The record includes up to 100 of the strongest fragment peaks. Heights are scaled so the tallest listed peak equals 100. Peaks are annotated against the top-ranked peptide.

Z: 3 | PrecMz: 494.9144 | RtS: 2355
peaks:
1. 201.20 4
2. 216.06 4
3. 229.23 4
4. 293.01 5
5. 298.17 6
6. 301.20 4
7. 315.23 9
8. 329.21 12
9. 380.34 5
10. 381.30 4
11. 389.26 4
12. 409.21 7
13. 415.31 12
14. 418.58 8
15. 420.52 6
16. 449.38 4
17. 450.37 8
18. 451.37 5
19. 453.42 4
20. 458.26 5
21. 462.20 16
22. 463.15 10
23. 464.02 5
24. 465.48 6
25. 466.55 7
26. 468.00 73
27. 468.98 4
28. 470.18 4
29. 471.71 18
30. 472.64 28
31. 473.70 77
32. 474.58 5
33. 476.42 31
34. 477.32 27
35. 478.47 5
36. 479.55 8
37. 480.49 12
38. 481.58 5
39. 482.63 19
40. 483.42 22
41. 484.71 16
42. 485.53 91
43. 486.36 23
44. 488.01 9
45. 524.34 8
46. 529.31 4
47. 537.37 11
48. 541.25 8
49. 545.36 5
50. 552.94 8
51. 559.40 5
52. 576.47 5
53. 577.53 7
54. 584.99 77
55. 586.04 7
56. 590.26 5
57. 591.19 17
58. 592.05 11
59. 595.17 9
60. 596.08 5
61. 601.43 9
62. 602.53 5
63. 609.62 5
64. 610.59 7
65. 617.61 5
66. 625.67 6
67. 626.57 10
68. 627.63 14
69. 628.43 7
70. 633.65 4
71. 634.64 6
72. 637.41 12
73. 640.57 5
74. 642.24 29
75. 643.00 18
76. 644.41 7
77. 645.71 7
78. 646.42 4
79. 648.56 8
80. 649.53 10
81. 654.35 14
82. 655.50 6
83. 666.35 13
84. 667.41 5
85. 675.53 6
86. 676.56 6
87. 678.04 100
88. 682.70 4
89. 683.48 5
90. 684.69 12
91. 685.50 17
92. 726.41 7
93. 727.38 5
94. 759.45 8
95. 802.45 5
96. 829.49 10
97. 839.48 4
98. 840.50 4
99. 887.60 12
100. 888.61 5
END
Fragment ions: 450.37 (y_3), 537.37 (y_4), 666.35 (y_5), 829.49 (y_6), 415.31 (y_6^2), 471.71 (y_7^2), 584.99 (y_9^2), 642.24 (y_10^2), 678.04 (y_11^2), 315.23 (b_3), 541.25 (b_5), 654.35 (b_6), 473.70 (b_8^2), 591.19 (b_10^2), 655.50 (b_6 13C), 667.41 (y_5 13C)
First choice: KADPEIYESM(ox)KR - 99%
PTMs: oxidation on M10; Theoretical neutral mass: 1481.7184 Da; Error: +2.0 ppm; Intensity explained: 33%; Protein: Serine hydroxymethyltransferase (glyA, Q183G0); Position in protein: 7-18; Taxon: Clostridioides difficile

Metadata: Taxon: Clostridioides difficile 630. The study establishes 15N metabolic labeling for relative protein quantification in Clostridioides difficile 630Δerm. Cytosolic proteomes of cells grown in complex medium (BHI) and two minimal media (CDMM, CDCM), harvested in late exponential and early stationary phase in biological triplicates, were spiked with a 15N-labelled heavy standard and compared with label-free quantification (NSAF, LFQ). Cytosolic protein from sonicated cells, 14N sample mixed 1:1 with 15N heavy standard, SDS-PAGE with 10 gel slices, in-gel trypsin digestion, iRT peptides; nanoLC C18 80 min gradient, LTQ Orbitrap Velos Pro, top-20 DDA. Sample conditions: strain: 630Δerm; material: cells; extract: cytosolic protein fraction; medium: brain heart infusion (BHI) complex medium; time: late exponential phase; internal standard: 15N-labelled cells grown on 15N-CDCM. Enzyme used for proteolysis: trypsin. Precursors were fragmented using CID; instrument: LTQ Orbitrap Velos. Fragment tolerance: 0.5 m/z.